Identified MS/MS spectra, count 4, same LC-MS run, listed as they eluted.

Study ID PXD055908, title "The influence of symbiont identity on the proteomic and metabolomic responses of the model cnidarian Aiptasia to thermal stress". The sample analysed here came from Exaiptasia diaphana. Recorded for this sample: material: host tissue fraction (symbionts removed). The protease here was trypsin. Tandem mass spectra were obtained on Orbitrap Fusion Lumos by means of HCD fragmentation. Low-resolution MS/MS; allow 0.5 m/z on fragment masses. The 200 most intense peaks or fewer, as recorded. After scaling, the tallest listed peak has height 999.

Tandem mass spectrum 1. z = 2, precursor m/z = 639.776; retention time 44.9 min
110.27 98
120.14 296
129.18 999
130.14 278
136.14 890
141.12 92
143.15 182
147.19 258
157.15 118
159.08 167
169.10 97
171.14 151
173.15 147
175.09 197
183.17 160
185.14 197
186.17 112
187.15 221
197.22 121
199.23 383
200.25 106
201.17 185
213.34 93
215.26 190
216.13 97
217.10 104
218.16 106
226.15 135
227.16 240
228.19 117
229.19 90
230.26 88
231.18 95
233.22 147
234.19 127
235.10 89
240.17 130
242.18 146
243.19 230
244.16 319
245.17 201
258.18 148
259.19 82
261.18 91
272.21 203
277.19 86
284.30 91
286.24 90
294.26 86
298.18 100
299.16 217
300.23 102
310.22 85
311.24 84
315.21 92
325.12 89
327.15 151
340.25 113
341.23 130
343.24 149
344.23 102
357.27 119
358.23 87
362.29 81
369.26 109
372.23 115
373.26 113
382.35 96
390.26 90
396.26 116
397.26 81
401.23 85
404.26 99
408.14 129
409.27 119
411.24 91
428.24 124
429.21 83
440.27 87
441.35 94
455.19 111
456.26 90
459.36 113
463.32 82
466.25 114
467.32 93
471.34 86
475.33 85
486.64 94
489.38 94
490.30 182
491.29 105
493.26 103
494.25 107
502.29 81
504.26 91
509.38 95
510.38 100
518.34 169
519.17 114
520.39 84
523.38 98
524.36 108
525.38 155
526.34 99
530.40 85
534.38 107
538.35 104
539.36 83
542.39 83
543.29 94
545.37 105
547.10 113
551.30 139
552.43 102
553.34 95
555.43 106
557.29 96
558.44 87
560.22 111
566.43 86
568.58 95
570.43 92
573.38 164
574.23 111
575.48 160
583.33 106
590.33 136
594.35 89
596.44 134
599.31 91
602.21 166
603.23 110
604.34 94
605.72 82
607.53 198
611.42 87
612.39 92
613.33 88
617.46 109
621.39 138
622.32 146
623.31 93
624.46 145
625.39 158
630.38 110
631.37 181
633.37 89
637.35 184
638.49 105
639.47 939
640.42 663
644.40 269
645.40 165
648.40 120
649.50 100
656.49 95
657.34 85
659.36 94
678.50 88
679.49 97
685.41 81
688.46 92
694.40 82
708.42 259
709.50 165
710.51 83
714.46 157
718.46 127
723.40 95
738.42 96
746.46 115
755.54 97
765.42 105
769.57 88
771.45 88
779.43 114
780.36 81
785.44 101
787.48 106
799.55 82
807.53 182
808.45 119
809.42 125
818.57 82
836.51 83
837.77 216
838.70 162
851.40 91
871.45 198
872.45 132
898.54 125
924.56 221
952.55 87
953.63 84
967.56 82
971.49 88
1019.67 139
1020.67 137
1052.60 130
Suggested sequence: EDYYAM(+15.99)FAPR
Conf.: 99%
Fragment matches: 175.09 = y1 | 272.21 = y2 | 343.24 = y3 | 490.30 = y4 | 637.35 = y5 | 708.42 = y6 | 871.45 = y7 | 408.14 = b3 | 157.15 = y1-H2O | 217.10 = a2 | 543.29 = a4 | 120.14 = imm F | 136.14 = imm Y | 872.45 = y7 iso1

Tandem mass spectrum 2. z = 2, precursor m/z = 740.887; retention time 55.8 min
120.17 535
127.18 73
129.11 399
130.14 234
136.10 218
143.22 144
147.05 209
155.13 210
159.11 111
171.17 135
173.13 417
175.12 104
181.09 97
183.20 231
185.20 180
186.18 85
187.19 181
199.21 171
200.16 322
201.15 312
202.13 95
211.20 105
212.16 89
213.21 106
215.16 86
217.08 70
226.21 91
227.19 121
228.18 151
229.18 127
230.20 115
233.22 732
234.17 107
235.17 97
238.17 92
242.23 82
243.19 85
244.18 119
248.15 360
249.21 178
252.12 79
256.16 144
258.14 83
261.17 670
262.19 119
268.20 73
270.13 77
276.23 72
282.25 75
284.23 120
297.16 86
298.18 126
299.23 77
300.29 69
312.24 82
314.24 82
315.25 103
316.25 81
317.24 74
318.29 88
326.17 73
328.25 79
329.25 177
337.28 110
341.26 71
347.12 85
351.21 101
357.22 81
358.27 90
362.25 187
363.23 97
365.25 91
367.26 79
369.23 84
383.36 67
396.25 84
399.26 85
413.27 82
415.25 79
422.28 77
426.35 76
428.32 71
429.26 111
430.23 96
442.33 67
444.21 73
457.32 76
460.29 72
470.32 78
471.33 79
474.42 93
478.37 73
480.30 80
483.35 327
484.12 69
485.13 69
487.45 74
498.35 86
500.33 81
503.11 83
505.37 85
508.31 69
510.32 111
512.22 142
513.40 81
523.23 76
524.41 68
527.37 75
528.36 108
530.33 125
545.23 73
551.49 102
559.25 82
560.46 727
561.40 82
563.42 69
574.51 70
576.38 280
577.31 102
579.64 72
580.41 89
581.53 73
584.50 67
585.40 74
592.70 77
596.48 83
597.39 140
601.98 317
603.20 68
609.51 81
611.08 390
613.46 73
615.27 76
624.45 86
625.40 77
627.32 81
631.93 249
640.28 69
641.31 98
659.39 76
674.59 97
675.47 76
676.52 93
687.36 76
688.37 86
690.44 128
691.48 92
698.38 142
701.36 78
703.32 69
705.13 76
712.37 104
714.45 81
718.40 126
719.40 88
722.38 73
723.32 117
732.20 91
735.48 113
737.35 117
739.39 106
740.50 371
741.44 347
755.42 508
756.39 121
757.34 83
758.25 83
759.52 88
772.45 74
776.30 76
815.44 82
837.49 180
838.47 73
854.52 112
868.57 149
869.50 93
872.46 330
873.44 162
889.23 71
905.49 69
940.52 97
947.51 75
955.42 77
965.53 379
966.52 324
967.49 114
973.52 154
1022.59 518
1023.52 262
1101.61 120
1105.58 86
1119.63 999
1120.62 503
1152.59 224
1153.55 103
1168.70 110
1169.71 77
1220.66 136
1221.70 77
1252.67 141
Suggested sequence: LFTPGPLGTSFDTK
Conf.: 99%
Fragment matches: 248.15 = y2 | 363.23 = y3 | 510.32 = y4 | 597.39 = y5 | 698.38 = y6 | 755.42 = y7 | 868.57 = y8 | 965.53 = y9 | 483.35 = y9++ | 1022.59 = y10 | 1119.63 = y11 | 560.46 = y11++ | 1220.66 = y12 | 611.08 = y12++ | 261.17 = b2 | 362.25 = b3 | 613.46 = b6 | 129.11 = y1-H2O | 737.35 = y7-H2O | 947.51 = y9-H2O | 243.19 = b2-H2O | 498.35 = b5-H2O | 233.22 = a2 | 585.40 = a6 | 732.20 = prec-H2O++ | 120.17 = imm F | 756.39 = y7 iso1 | 869.50 = y8 iso1 | 1023.52 = y10 iso1 | 1120.62 = y11 iso1 | 1221.70 = y12 iso1

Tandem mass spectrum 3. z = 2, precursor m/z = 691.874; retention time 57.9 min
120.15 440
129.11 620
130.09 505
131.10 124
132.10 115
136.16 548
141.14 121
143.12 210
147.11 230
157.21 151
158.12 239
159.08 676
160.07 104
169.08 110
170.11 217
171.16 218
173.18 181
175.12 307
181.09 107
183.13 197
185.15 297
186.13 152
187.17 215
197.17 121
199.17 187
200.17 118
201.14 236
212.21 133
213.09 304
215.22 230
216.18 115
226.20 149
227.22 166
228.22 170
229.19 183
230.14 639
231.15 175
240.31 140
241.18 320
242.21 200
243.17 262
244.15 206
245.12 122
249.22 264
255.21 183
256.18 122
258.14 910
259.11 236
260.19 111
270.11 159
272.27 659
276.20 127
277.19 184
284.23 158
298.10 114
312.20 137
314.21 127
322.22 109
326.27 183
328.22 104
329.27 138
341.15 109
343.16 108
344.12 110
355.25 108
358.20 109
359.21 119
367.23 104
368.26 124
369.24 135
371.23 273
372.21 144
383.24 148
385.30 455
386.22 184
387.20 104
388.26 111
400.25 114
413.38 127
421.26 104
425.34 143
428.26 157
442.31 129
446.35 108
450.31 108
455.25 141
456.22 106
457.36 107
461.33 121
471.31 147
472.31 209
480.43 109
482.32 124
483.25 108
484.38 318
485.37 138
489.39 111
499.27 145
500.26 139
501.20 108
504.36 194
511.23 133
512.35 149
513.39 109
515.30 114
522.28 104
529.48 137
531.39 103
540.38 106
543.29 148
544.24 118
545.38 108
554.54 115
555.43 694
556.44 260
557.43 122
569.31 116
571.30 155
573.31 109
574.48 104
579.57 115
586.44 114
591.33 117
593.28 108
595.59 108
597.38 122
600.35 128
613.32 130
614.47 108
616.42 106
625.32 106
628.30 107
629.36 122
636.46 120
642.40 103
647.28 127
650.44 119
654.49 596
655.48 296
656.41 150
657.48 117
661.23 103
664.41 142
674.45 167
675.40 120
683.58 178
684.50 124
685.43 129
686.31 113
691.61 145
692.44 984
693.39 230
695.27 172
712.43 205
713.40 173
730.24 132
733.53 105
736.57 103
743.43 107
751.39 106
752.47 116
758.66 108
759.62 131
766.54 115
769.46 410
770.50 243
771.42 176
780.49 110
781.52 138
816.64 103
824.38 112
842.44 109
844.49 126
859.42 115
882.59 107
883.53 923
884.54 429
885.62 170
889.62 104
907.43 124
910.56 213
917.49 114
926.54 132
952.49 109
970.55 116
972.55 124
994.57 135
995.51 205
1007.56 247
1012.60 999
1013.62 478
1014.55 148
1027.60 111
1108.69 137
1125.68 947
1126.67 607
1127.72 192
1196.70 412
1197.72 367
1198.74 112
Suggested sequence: WALENDVAVIPR
Conf.: 99%
Fragment matches: 175.12 = y1 | 272.27 = y2 | 385.30 = y3 | 484.38 = y4 | 555.43 = y5 | 654.49 = y6 | 769.46 = y7 | 883.53 = y8 | 1012.60 = y9 | 1125.68 = y10 | 1196.70 = y11 | 258.14 = b2 | 371.23 = b3 | 500.26 = b4 | 482.32 = b4-H2O | 230.14 = a2 | 472.31 = a4 | 485.37 = y4 iso1 | 556.44 = y5 iso1 | 655.48 = y6 iso1 | 770.50 = y7 iso1 | 884.54 = y8 iso1 | 1013.62 = y9 iso1 | 1126.67 = y10 iso1 | 1197.72 = y11 iso1

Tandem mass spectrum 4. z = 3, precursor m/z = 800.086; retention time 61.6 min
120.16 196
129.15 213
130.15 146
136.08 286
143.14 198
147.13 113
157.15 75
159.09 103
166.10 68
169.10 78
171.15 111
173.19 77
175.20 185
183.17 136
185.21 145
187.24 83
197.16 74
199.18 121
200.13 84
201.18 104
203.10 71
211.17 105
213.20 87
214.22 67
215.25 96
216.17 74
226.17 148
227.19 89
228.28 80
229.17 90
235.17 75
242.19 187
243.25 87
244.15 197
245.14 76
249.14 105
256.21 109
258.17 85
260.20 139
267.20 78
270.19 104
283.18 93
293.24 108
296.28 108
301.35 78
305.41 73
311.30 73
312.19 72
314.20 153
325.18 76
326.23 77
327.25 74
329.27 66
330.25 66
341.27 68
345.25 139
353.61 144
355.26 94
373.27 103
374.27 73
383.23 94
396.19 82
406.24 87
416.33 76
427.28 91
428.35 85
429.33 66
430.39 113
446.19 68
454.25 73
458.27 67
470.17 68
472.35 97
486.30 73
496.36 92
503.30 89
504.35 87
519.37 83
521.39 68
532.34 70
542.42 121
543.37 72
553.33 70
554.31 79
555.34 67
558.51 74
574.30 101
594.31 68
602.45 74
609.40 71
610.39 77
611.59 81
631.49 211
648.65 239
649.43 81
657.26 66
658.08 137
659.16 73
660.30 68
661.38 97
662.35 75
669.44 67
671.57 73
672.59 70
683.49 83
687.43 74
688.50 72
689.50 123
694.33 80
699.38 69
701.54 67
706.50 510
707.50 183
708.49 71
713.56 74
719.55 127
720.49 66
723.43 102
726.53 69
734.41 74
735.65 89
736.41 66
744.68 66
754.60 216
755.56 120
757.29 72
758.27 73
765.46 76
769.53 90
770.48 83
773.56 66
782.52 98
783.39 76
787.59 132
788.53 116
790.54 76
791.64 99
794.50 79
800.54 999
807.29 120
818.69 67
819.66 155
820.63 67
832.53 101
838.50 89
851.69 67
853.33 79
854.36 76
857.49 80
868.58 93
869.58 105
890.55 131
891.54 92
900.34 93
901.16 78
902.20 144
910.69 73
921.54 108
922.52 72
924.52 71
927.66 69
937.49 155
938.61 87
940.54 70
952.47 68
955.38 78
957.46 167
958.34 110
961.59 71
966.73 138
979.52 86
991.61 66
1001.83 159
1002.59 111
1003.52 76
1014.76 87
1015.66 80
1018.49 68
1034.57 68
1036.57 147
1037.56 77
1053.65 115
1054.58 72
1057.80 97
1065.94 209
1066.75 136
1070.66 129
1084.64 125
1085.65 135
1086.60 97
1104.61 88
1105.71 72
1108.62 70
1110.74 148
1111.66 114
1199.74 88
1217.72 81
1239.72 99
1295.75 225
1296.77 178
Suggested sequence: GDPTDLYEIVPDSKNPNIGLIK
Conf.: 99%
Fragment matches: 147.13 = y1 | 260.20 = y2 | 373.27 = y3 | 430.39 = y4 | 868.58 = y8 | 1295.75 = y12 | 648.65 = y12++ | 957.46 = y17++ | 1014.76 = y18++ | 173.19 = b2 | 270.19 = b3 | 486.30 = b5 | 129.15 = y1-H2O | 242.19 = a3 or y2-H2O | 754.60 = y7 or y14++ | 136.08 = imm Y | 1296.77 = y12 iso1